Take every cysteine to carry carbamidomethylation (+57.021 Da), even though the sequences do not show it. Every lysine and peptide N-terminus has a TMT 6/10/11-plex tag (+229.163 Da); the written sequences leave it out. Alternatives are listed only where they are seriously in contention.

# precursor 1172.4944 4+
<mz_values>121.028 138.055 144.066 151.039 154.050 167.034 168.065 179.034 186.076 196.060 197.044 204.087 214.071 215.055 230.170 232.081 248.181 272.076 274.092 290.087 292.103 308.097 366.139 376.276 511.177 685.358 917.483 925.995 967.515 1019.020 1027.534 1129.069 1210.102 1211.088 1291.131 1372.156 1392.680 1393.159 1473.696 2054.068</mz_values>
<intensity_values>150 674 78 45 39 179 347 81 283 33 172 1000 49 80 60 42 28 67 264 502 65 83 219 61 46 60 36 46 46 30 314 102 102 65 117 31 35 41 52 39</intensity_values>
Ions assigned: no ion series assigned
Proposed peptide: unknown
Measured neutral mass: 4685.948 Da

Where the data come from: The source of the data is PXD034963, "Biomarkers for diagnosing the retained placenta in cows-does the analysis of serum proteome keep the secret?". Sample organism: Bos taurus. Conditions of this sample: material: serum; time: 12-24 h after calving; mixed groups: retained placenta and physiologic puerperium samples plus pooled internal standard. Enzymatic digestion was performed using trypsin. Recorded on Q Exactive.